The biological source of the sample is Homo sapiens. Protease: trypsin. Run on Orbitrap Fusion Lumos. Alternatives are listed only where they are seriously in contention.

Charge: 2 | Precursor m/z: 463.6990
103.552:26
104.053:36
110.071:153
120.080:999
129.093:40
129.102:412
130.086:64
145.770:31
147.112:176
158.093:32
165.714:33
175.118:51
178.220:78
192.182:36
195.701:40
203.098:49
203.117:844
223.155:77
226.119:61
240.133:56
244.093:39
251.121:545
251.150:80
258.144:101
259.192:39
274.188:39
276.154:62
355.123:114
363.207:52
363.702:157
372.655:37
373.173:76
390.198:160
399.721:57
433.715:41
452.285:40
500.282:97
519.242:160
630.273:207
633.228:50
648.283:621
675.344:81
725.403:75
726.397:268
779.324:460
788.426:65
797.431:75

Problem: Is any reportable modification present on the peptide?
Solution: No modification to report.

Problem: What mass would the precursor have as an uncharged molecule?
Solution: With 1.00728 as the proton mass, (m/z − 1.00728) × 2 = 925.383 Da.

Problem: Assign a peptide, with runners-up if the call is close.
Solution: FMEENEK
Conf.: secure, 99%

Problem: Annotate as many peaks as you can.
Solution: 120.080 [F immonium], 648.283 [y5], 251.121 [a2], 779.324 [y6], 129.102 [y1-H2O], 630.273 [y5-H2O], 147.112 [y1], 390.198 [y3], 519.242 [y4], 258.144 [y2-H2O], 373.173 [y3-NH3], 130.086 [y1-NH3], 276.154 [y2], 633.228 [b5-H2O], 244.093 [EN internal], 104.053 [M immonium]

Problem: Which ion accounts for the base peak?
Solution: m/z 120.080 is identified as F immonium, representing the immonium ion of phenylalanine.

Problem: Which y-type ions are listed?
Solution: y1, y2, y3, y4, y5 and y6.

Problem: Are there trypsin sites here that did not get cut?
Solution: The peptide contains none.